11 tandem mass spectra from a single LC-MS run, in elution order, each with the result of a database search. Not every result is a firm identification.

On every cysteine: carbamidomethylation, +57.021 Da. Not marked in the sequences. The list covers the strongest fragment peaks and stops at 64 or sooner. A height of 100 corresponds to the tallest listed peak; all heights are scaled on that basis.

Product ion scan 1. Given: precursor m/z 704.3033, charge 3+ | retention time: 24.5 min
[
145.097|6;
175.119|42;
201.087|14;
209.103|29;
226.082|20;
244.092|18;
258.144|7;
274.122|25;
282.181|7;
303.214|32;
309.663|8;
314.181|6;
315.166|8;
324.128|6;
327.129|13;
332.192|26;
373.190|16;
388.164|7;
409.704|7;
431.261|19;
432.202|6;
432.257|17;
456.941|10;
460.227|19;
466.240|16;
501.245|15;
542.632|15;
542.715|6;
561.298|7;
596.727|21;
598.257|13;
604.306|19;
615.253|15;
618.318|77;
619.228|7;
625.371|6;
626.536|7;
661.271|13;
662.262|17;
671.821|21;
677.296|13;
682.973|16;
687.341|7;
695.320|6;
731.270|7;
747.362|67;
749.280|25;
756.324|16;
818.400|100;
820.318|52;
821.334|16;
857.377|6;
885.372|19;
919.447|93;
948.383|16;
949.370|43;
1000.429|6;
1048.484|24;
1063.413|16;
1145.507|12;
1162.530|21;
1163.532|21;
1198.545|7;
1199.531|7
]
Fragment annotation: y1 +R 175.119 | y2 +K 303.214 | y3 +E 432.257 | y4 +E 561.298 | y5 +G 618.318 | y5++ 309.663 | y6 +E 747.362 | y7 +A 818.400 | y7++ 409.704 | y8 +T 919.447 | y8++ 460.227 | y9 +E 1048.484 | y10 +N 1162.530 | b3 +RM(+15.99)Q 432.202 | b4++ +N(+0.98) 274.122 | b5 +D 662.262 | b6 +S 749.280 | b7 +A 820.318 | b8 +E 949.370 | b9 +N 1063.413 | b10++ +E 596.727 | y10-NH3 1145.507 | b5-CH4SO 598.257 | b6-H2O 731.270 | b7-CH4SO 756.324 | b8-CH4SO 885.372 | precursor-CH4SO+++ 682.973 | int AE 201.087 | int QN(+0.98) 244.092 | int EK 258.144 | y10 iso1 1163.532
Rank 1: RM(+15.99)QN(+0.98)DSAENETAEGEEKR (85%)
Bond coverage: 15 of 17
From protein: Caldesmon 1 (Cald1, E9QA15)
Order not fixed by the main ion series: R1-Q3

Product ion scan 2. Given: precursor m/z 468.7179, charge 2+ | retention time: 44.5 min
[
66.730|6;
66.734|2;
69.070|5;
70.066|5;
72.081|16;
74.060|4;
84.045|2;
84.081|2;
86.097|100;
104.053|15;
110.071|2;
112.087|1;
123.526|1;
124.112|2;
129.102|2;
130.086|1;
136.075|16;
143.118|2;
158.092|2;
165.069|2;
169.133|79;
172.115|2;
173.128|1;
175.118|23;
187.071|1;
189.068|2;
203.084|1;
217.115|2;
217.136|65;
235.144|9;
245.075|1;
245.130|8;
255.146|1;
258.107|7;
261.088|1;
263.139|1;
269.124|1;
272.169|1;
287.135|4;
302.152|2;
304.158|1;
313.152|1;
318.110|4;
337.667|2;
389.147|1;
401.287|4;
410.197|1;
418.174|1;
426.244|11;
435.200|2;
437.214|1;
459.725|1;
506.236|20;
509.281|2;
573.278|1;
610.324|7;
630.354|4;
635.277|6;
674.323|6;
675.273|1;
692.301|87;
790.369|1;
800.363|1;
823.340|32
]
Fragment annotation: y1 +R 175.118 | y2 +E 304.158 | y3 +M 435.200 | y4 +A 506.236 | y5 +E 635.277 | y6 +G 692.301 | y7 +M 823.340 | b2 +IM 245.130 | b3 +G 302.152 | y1-NH3 158.092 | y2-NH3 287.135 | y3-NH3 418.174 | y6-NH3 675.273 | a2 217.136 | int GE 187.071 | int MG 189.068 | int AM 203.084 | int GEA 258.107 | int ME 261.088 | int MGE 318.110 | int MGEA 389.147 | Imm-E-H2O 84.045 | Imm-L/I 86.097 | Imm-M 104.053 | Imm-R-NH3 112.087
Rank 1: IMGEAMER (99%)
Bond coverage: 7 of 7
From protein: Threonine--tRNA ligase 1, cytoplasmic (Tars1, Q9D0R2)
Order not fixed by the main ion series: none

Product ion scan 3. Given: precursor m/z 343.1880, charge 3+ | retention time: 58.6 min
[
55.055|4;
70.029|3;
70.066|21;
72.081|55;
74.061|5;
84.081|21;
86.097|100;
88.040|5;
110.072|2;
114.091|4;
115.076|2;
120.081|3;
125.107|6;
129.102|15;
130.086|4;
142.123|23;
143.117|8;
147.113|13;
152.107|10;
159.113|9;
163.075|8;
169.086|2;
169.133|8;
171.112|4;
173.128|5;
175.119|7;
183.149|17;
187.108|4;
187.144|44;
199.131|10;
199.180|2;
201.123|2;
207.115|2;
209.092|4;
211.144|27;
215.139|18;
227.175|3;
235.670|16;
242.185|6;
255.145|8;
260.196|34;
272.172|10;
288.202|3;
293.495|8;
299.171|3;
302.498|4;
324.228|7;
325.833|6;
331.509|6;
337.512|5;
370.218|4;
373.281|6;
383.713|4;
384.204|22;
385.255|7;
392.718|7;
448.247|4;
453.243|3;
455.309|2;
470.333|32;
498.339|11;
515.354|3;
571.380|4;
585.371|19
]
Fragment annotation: no ion series assigned
Rank 1: none found

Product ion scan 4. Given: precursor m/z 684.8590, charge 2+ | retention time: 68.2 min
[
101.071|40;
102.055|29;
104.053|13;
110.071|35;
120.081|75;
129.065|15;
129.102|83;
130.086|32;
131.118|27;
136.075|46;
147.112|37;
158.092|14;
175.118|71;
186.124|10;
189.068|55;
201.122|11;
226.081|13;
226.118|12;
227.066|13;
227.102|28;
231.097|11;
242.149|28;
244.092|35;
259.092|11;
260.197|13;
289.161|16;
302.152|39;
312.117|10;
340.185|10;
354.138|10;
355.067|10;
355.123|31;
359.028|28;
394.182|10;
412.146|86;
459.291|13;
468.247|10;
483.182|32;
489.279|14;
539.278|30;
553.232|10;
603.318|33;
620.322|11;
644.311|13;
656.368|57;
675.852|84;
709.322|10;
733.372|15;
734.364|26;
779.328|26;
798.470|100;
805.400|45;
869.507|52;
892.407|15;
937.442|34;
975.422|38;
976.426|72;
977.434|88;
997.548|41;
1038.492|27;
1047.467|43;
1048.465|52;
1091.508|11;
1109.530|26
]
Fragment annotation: y1 +K 147.112 | y2 +L 260.197 | y4 +QA 459.291 | y7 +PEI 798.470 | y8 +A 869.507 | b2 +QN(+0.98) 244.092 | b10 1038.492 | b11 +A 1109.530 | y1-H2O 129.102 | y1-NH3 130.086 | b2-H2O 226.081 | b2-NH3 227.066 | b3-H2O 354.138 | b3-NH3 355.123 | b4-NH3 412.146 | b5-NH3 483.182 | b6-H2O 553.232 | b8-H2O 779.328 | b9-H2O 892.407 | b11-H2O 1091.508 | a1 101.071 | precursor-H2O++ 675.852 | int PEI 340.185 | int PEIQ 468.247 | int PEIQA 539.278 | Imm-E 102.055
Rank 1: QN(+0.98)QGAAPEIQALK (99%)
Bond coverage: 7 of 12
From protein: Protein Hook homolog 3 (Hook3, Q8BUK6)
Order not fixed by the main ion series: Q1-N2, Q3-A5, P7-I9

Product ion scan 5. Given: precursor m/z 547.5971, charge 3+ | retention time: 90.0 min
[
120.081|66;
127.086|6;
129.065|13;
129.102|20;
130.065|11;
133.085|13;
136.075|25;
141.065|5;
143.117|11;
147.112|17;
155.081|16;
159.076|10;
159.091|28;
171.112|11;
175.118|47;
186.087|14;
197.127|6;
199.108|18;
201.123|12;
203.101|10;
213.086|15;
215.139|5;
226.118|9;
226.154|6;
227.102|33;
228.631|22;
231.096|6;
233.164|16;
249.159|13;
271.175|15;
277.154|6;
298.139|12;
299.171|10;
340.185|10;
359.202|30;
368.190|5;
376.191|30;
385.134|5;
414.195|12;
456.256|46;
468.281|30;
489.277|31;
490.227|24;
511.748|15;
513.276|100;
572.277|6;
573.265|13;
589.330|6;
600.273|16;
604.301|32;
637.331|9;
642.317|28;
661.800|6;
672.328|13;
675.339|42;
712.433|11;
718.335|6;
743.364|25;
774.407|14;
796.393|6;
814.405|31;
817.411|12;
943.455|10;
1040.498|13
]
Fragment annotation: y1 +R 175.118 | y3 +PS 359.202 | y4 +P 456.256 | y4++ 228.631 | y5 +G 513.276 | y6 +E 642.317 | y7 +T 743.364 | y8 +A 814.405 | y10 +PE 1040.498 | b2 +AG 129.065 | b3 +G 186.087 | b4 +L 299.171 | b5 +D 414.195 | b6 +W 600.273 | y8-H2O 796.393 | y10-H2O++ 511.748 | a4 271.175 | a6 572.277 | int GP-CO 127.086 | int GL-CO 143.117 | int GP 155.081 | int GL 171.112 | int PE-CO 199.108 | int TE-CO 203.101 | int TE-H2O 213.086 | int PE 227.102 | int TE 231.096 | int PEA 298.139 | Imm-W 159.091
Rank 1: AGGLDWPEATEGPPSR isolated at M+1 (99%)
Bond coverage: 12 of 15
From protein: Plakophilin-3 (Pkp3, Q9QY23)
Order not fixed by the main ion series: A1-G2, P7-E8, P14-S15

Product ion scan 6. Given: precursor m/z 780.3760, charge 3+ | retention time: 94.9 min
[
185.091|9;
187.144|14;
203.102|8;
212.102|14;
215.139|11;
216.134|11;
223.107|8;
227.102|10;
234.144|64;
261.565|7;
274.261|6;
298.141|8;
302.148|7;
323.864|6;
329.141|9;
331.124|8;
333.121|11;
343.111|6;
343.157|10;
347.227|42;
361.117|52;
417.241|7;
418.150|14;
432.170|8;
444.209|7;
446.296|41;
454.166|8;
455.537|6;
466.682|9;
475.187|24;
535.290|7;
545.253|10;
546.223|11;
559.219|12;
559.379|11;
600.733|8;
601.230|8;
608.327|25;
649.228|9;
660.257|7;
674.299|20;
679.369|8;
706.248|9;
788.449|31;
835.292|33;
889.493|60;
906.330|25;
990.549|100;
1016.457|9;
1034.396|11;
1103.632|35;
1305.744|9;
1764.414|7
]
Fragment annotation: no ion series assigned
Rank 1: unidentified

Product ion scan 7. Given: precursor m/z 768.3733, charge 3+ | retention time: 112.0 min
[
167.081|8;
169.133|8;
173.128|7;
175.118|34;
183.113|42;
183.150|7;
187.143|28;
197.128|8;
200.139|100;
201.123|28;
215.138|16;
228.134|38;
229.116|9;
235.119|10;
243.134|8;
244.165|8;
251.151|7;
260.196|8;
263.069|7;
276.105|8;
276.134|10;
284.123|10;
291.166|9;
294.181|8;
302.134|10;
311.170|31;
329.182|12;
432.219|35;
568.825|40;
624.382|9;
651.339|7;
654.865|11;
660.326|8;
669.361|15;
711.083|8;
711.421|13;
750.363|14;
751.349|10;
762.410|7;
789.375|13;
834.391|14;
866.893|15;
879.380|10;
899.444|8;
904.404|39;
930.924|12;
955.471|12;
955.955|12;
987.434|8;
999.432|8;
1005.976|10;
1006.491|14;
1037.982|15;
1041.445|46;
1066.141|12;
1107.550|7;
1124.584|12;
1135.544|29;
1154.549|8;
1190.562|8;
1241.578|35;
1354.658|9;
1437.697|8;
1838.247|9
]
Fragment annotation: y1 +R 175.118 | y3 +QE 432.219 | y5 +LD 660.326 | y6 +E 789.375 | y7 +D 904.404 | y8 +H 1041.445 | y9 +L 1154.549 | y10 +S 1241.578 | y11 +L 1354.658 | y12++ +M(+15.99) 751.349 | y15++ +ETE 930.924 | y17++ +TL 1037.982 | b2 +NL 228.134 | b3 +T 329.182 | y12-CH4SO 1437.697 | b3-H2O 311.170 | a2 200.139 | int LS-CO 173.128 | int LS-H2O 183.113 | int LT-CO 187.143 | int LT-H2O 197.128 | int LS 201.123 | int LT 215.138 | int LD 229.116 | int LE 243.134 | int LH 251.151
Rank 1: NLTLETEM(+15.99)LSLHDELDQER isolated at M+1 (90%)
Bond coverage: 13 of 18
From protein: Rho GTPase-activating protein 24 (Arhgap24, Q8C4V1)
Order not fixed by the main ion series: N1-L2, E5-E7, L15-D16, Q17-E18

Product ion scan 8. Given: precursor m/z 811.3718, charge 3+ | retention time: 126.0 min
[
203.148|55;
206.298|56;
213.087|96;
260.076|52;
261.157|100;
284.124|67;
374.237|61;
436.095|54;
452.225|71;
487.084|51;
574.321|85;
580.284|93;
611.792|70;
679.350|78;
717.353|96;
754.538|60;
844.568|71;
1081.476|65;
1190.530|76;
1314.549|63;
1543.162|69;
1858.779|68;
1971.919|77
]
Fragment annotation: y10 1190.530
Rank 1: ELSVSCINSNHSGEMKCYSTK isolated at M+1 (55%)

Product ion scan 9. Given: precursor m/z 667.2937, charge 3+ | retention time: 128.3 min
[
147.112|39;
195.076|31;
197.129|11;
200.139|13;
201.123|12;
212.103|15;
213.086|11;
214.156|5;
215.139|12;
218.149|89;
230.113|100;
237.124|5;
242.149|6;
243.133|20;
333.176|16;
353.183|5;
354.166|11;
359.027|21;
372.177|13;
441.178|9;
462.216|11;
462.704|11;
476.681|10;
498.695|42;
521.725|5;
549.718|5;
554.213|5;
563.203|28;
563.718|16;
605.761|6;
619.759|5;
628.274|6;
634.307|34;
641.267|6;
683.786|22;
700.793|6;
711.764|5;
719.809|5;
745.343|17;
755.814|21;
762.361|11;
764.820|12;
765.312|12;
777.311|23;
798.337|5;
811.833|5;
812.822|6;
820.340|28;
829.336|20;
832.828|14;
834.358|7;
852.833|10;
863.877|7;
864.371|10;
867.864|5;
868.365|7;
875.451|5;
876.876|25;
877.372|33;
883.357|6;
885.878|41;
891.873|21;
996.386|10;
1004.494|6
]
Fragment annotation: y1 +K 147.112 | y2 +A 218.149 | y3 +D 333.176 | y4 +E 462.216 | y6 +AT 634.307 | y7 +Q 762.361 | y8 +L 875.451 | y9 +E 1004.494 | y13++ 764.820 | y14++ +E 829.336 | y15++ +L 885.878 | b2 +TQ 230.113 | b8 996.386 | y2-H2O 200.139 | y2-NH3 201.123 | y7-NH3 745.343 | y13-H2O++ 755.814 | y14-H2O++ 820.340 | y15-H2O++ 876.876 | y15-NH3++ 877.372 | b2-H2O 212.103 | b2-NH3 213.086 | int QL-CO 214.156 | int LE-CO 215.139 | int QL 242.149 | int LE 243.133
Rank 1: TQLEELEDELQATEDAK, carrying a calcium ion in place of two protons (+37.947 Da) at an undetermined site (90%)

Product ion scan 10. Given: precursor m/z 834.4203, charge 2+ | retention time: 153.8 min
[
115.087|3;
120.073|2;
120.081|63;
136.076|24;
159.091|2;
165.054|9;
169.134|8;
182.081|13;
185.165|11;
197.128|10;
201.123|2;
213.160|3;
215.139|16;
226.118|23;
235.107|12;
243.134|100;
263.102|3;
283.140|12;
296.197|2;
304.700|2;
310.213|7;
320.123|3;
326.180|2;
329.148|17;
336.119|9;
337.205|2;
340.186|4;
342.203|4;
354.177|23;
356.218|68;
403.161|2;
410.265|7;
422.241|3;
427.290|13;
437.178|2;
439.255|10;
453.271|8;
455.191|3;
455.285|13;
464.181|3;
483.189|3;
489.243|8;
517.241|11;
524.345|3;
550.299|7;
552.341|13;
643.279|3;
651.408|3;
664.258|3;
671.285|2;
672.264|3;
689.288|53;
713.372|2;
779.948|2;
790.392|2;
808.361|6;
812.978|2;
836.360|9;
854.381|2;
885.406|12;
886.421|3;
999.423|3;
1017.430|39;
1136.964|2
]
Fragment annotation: y1 +Y 182.081 | y2 +F 329.148 | y5 +YGD 664.258 | y9 1017.430 | b2 +LE 243.134 | b3 +L 356.218 | b4 +V 455.285 | b5 +P 552.341 | b6 +V 651.408 | y4-H2O 483.189 | y9-H2O 999.423 | a2 215.139 | a4 427.290 | a5 524.345 | int VP-CO 169.134 | int LV-CO 185.165 | int VP 197.128 | int LV 213.160 | int PQ 226.118 | int AY 235.107 | int DF 263.102 | int PQG 283.140 | int VPV 296.197 | int LVP 310.213 | int GDF 320.123 | int YGD 336.119 | int ELV 342.203 | int PQGA 354.177 | int PVPQ 422.241 | int ELVP 439.255 | int PQGAY 517.241 | int PVPQGA 550.299 | Imm-F 120.081 | Imm-Y 136.076
Rank 1: LELVPVPQGAYGDFY (99%)
Bond coverage: 8 of 14
From protein: Scinderin (Scin, Q60604)
Order not fixed by the main ion series: L1-E2, P7-A10, Y11-D13

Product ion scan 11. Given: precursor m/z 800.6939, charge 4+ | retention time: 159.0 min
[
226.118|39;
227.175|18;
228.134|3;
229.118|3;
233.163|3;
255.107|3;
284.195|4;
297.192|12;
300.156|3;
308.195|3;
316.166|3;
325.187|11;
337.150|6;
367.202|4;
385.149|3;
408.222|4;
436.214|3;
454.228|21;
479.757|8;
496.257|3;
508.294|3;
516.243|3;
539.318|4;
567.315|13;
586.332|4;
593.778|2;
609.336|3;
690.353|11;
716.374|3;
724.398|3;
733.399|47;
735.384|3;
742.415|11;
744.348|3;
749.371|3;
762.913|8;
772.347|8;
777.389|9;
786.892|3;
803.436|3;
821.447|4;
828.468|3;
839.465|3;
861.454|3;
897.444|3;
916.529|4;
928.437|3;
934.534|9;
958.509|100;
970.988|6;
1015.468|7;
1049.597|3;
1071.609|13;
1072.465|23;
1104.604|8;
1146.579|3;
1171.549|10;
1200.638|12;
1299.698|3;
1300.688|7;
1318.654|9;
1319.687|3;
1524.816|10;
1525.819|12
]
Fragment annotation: y4 508.294 | y6 +PQ 733.399 | y6++ 367.202 | y7 +Q 861.454 | y8 +P 958.509 | y8++ 479.757 | y9 +L 1071.609 | y10 +E 1200.638 | y11 +V 1299.698 | y14 +PGA 1524.816 | y14++ 762.913 | b2 +LI 227.175 | b6 742.415 | b7 +P 839.465 | b9 +PL 1049.597 | y6-NH3 716.374 | b6-H2O 724.398 | b7-H2O 821.447 | int PQ 226.118 | int GAV 228.134 | int VE 229.118 | int AVE 300.156 | int PPL 308.195 | int LW(+15.99) 316.166 | int PGAV 325.187 | int PGAVE 454.228 | int LW(+15.99)EA 516.243 | int PGAVEL 567.315 | y14 iso1 1525.819
Rank 1: LILW(+15.99)EAPPLGAGGGTLLPGAVELPQPQFVSR (35%)

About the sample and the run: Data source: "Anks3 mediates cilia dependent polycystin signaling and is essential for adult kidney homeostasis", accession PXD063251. Organism(s): Mus musculus. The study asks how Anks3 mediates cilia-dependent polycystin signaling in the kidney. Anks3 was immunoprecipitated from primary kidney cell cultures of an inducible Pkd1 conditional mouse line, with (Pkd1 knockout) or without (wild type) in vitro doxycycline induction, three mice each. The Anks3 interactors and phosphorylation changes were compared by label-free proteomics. Anti-Anks3 immunoprecipitation with Protein G magnetic beads; SDS-PAGE, 75 kDa band excised, in-gel reduction, alkylation and trypsin digestion; nanoACQUITY C18 nanoLC, Orbitrap HCD MS/MS, label-free quantitation, triplicate injections. Sample details: strain: Pkd1 flox/flox; Pax8rtTA; TetOCre; material: primary kidney cell culture; extract: anti-Anks3 immunoprecipitate, 75 kDa gel band. The enzyme used for digestion was trypsin. The experiment used Q Exactive Plus as its mass spectrometer.